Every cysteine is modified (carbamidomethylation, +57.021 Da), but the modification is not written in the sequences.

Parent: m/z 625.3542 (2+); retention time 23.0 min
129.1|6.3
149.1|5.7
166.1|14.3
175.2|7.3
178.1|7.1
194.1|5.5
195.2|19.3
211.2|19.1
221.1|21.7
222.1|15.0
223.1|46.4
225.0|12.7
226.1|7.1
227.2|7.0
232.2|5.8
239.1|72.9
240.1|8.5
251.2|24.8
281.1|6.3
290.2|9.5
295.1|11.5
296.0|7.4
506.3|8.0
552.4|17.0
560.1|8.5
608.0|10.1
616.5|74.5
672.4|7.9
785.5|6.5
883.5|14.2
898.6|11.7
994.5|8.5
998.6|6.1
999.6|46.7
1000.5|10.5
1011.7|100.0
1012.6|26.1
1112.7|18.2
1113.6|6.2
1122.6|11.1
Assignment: HTPEIAQGLRK
Estimated confidence: very high
Chemical formula: C54H92N18O16
Precursor error: -0.0 ppm
Taxon: Mycolicibacterium smegmatis
Precursor neutral mass: 1248.694 Da
Fragment annotation:
129.1|6.3 y1-H2O
149.1|5.7 ?
166.1|14.3 ?
175.2|7.3 ?
178.1|7.1 ?
194.1|5.5 ?
195.2|19.3 ?
211.2|19.1 a2
221.1|21.7 b2-H2O
222.1|15.0 ?
223.1|46.4 ?
225.0|12.7 ?
226.1|7.1 ?
227.2|7.0 ?
232.2|5.8 ?
239.1|72.9 b2
240.1|8.5 ?
251.2|24.8 ?
281.1|6.3 ?
290.2|9.5 ?
295.1|11.5 ?
296.0|7.4 ?
506.3|8.0 y9++
552.4|17.0 b10++
560.1|8.5 ?
608.0|10.1 ?
616.5|74.5 precursor-H2O++
672.4|7.9 y6
785.5|6.5 y7
883.5|14.2 ?
898.6|11.7 ?
994.5|8.5 y9-NH3
998.6|6.1 ?
999.6|46.7 ?
1000.5|10.5 ?
1011.7|100.0 y9
1012.6|26.1 y9 isotope
1112.7|18.2 y10
1113.6|6.2 y10 isotope
1122.6|11.1 ?

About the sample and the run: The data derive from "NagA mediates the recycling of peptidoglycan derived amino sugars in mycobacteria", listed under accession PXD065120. The biological source of the sample is Mycolicibacterium smegmatis. Recorded for this sample: material: whole cells; medium: Middlebrook 7H9; time: mid-exponential phase (OD600 0.8); genotype: nagA deletion mutant. Digestion of the proteins employed trypsin. Acquired on Orbitrap Fusion. MS2 resolution: low (0.5 m/z tolerance).